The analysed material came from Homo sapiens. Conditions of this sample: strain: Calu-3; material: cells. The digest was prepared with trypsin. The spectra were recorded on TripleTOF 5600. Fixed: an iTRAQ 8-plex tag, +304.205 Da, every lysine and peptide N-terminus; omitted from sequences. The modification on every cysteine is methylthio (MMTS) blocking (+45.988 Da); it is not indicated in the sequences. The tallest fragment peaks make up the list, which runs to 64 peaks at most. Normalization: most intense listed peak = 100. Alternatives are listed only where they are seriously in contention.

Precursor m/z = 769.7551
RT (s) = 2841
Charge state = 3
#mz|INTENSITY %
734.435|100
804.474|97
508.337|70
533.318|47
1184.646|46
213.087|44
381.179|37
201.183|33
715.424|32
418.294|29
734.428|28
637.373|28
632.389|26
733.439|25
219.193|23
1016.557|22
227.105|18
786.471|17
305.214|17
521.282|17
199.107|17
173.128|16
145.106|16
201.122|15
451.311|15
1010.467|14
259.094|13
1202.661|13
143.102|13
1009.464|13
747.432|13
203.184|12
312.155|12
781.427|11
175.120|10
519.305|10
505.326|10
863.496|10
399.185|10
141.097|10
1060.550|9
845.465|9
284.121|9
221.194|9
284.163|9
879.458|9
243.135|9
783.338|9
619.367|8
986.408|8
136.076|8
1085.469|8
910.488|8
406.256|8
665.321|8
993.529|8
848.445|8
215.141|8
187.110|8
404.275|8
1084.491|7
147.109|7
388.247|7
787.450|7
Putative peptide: IDVTAPDVSIEEPEGK
P(correct): 99%
Next best: none in contention
Mods: only the fixed ones
Formula: C87[13C]14H167N23[15N]2O35
Monoisotopic mass: 2306.2467 Da
Precursor error: -1.4 ppm
Share of listed intensity explained: 61%
Observed mass: 2306.243 Da
Peak assignments: VT-28 internal = 173.128 | VT internal = 201.122 | PD internal = 213.087 | IE internal = 243.135 | APD internal = 284.121 | cleaved tag = 305.214 | PDV internal = 312.155 | PDVS internal = 399.185 | b1 = 418.294 | y1 = 451.311 | a2 = 505.326 | y2 = 508.337 | b2 = 533.318 | y3-18 = 619.367 | b3 = 632.389 | y3 = 637.373 | b4-18 = 715.424 | b4 = 733.439 | y4 = 734.435 | b5-18 = 786.471 | b5 = 804.474 | y5-18 = 845.465 | y14-17^2 = 879.458 | b7 = 1016.557 | b9-18 = 1184.646 | b9 = 1202.661